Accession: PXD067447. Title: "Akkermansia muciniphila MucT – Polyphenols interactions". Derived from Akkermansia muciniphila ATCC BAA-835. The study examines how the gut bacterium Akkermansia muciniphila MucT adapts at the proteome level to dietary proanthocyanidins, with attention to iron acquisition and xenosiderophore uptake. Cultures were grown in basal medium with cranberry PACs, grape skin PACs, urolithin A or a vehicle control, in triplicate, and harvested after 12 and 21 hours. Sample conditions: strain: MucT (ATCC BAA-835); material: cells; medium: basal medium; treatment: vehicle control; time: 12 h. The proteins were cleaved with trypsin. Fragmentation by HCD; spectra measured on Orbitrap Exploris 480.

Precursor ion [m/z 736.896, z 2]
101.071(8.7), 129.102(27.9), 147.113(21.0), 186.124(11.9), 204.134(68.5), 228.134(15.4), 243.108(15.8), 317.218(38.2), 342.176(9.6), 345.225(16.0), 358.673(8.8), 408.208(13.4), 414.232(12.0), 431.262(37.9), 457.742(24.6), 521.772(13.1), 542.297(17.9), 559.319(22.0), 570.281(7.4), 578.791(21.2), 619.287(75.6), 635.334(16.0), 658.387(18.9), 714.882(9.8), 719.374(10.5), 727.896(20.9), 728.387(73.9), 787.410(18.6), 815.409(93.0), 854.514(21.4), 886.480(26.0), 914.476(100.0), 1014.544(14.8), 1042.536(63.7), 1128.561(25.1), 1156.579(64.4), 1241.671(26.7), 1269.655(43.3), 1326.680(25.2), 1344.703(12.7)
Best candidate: RMTTEPVVQNLGK
Estimated probability: 0.99
Modifications: none; Molecular formula: C62H109N19O20S; Species: Akkermansia muciniphila; Measured neutral mass: 1471.777 Da; Order not fixed by the main ion series: R1-E5
Assignments: {"147.113": "y1", "204.134": "y2", "317.218": "y3", "431.262": "y4", "559.319": "y5", "658.387": "y6", "854.514": "y8", "619.287": "b5", "358.673": "b6++", "815.409": "b7", "408.208": "b7++", "914.476": "b8", "457.742": "b8++", "1042.536": "b9", "521.772": "b9++", "1156.579": "b10", "578.791": "b10++", "1269.655": "b11", "635.334": "b11++", "1326.680": "b12", "129.102": "y1-H2O", "186.124": "y2-H2O", "414.232": "y4-NH3", "542.297": "y5-NH3", "570.281": "b10-NH3++", "787.410": "a7", "886.480": "a8", "1014.544": "a9", "1241.671": "a11", "727.896": "precursor-H2O++", "728.387": "precursor-NH3++", "228.134": "int VQ", "243.108": "int QN", "342.176": "int VQN", "101.071": "imm Q"}